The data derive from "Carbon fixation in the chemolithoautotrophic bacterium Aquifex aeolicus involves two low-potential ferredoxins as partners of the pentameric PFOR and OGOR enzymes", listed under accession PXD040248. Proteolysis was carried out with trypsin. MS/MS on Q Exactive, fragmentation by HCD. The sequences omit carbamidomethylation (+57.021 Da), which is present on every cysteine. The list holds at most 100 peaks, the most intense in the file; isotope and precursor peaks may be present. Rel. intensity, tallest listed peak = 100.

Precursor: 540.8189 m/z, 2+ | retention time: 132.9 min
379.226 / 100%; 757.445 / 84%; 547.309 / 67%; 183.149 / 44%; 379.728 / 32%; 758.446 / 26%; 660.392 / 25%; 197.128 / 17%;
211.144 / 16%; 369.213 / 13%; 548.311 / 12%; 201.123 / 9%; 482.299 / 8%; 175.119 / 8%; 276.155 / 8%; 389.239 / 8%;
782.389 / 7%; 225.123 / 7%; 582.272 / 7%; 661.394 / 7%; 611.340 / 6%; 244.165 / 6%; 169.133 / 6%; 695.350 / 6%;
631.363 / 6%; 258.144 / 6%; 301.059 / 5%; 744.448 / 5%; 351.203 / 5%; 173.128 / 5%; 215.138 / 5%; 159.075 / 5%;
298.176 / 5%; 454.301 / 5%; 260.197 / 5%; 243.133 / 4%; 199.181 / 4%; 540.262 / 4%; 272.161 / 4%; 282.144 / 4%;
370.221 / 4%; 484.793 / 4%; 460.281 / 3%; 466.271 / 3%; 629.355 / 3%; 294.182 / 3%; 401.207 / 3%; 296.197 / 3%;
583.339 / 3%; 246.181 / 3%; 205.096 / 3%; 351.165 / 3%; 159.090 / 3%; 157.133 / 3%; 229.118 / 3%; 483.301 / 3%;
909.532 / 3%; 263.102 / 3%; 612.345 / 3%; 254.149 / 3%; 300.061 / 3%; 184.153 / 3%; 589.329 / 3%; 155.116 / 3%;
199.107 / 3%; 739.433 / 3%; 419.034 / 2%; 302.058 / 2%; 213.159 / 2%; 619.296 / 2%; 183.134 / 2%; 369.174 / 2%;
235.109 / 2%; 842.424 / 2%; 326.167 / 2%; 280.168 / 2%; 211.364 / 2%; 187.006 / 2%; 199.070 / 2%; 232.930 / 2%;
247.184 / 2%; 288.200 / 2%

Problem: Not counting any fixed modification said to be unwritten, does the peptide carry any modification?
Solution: Yes, it carries cyclisation to pyroglutamate on the N-terminus.

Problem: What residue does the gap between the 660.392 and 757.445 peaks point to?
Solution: Difference 97.053, in line with proline (P) (residue mass 97.053).

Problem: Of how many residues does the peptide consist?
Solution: 10 residues long.

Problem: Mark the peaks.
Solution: 379.23 -> y7²⁺; 757.45 -> y7; 547.31 -> y5; 183.15 -> internal-PI-CO; 379.73 -> y7²⁺+i; 758.45 -> y7+i; 660.39 -> y6; 197.13 -> a2; 211.14 -> internal-PI; 369.21 -> internal-PISA; 548.31 -> y5+i; 201.12 -> internal-IS; 482.30 -> internal-PISAL; 276.16 -> y2; 389.24 -> y3; 225.12 -> b2; 661.39 -> y6+i; 611.34 -> internal-PISALE; 258.14 -> y2-H2O; 173.13 -> internal-IS-CO; 215.14 -> internal-LE-CO; 159.08 -> internal-SA; 298.18 -> internal-PIS; 243.13 -> internal-LE; 272.16 -> internal-ISA; 370.22 -> y7-H2O²⁺; 460.28 -> y4; 296.20 -> a3; 483.30 -> internal-PISAL+i; 612.35 -> internal-PISALE+i; 254.15 -> internal-ISA-H2O; 184.15 -> internal-PI-CO+i; 739.43 -> y7-H2O; 213.16 -> internal-IV; 280.17 -> internal-PIS-H2O

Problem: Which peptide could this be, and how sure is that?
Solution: (pyro)-QIVPISALEK, very strong, 99%